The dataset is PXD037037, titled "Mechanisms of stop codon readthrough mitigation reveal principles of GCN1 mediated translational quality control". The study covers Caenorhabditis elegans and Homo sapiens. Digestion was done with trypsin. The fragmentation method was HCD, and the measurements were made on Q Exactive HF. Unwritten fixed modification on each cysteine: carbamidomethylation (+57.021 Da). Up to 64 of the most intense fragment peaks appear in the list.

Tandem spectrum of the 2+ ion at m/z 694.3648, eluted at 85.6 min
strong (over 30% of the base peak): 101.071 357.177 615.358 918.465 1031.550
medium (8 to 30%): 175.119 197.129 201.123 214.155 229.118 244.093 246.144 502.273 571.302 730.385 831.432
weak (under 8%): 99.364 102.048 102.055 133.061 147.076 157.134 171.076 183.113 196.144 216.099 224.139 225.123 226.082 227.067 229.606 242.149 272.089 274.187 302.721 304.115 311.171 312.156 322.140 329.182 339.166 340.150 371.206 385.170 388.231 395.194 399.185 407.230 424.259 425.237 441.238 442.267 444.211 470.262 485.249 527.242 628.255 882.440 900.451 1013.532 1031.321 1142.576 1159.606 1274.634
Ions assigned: 175.119 is y1 +R | 274.187 is y2 +V | 388.231 is y3 +N | 502.273 is y4 +N | 615.358 is y5 +L | 730.385 is y6 +D | 831.432 is y7 +T | 918.465 is y8 +S | 1031.550 is y9 +I | 1159.606 is y10 +Q | 1274.634 is y11 +D | 229.118 is b2 +LD | 357.177 is b3 +Q | 470.262 is b4 +I | 371.206 is y3-NH3 | 485.249 is y4-NH3 | 900.451 is y8-H2O | 1013.532 is y9-H2O | 1142.576 is y10-NH3 | 571.302 is y10-H2O++ | 339.166 is b3-H2O | 340.150 is b3-NH3 | 201.123 is a2 | 329.182 is a3 | 442.267 is a4 | 214.155 is int. QI-CO | 216.099 is int. DQ-CO | 242.149 is int. QI | 244.093 is int. DQ | 304.115 is int. STD | 444.211 is int. DQIS | 101.071 is imm(Q)
Matches:
1. LDQISTDLNNVR: 99%
Modifications: none
Calculated monoisotopic mass: 1386.7103 Da
Error: +3.4 ppm
Matched intensity: 83%
Cleavages seen: 11 of 11
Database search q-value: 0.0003
Observed mass: 1386.715 Da
Order not fixed by the main ion series: none